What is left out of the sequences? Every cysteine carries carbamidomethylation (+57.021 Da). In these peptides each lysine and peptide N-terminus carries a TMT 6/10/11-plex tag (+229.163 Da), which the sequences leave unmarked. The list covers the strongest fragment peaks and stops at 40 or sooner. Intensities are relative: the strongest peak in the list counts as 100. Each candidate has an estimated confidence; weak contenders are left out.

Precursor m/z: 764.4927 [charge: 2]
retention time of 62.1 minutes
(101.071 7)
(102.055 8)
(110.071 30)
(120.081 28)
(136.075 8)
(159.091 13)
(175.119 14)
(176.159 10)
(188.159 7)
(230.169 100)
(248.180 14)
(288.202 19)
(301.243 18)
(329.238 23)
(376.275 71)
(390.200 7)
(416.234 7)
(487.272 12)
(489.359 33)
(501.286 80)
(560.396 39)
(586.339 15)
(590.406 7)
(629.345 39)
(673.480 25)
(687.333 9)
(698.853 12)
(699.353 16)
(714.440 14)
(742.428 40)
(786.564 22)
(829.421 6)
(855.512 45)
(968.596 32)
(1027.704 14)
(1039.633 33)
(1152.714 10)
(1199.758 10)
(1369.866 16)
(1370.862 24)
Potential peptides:
* VGDQILLAIK (90%)
Error: -6.1 ppm
Bonds covered: 8 of 9
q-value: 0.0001
Protein match: Large ribosomal subunit protein uL14m (MRPL14, Q6P1L8)
Position in protein: 69-78
Organism: Homo sapiens
Peak labels:
* 376.275 = y1
* 489.359 = y2
* 560.396 = y3
* 673.480 = y4
* 786.564 = y5
* 1027.704 = y7
* 1199.758 = y9
* 329.238 = b1
* 501.286 = b3
* 629.345 = b4
* 742.428 = b5
* 855.512 = b6
* 968.596 = b7
* 1039.633 = b8
* 1152.714 = b9
* 301.243 = a1
* 101.071 = imm(Q)
* 230.169 = intact tag

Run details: Origin (species): Homo sapiens. Digestion was done with trypsin. Fragmentation was carried out by HCD, with Q Exactive as the instrument.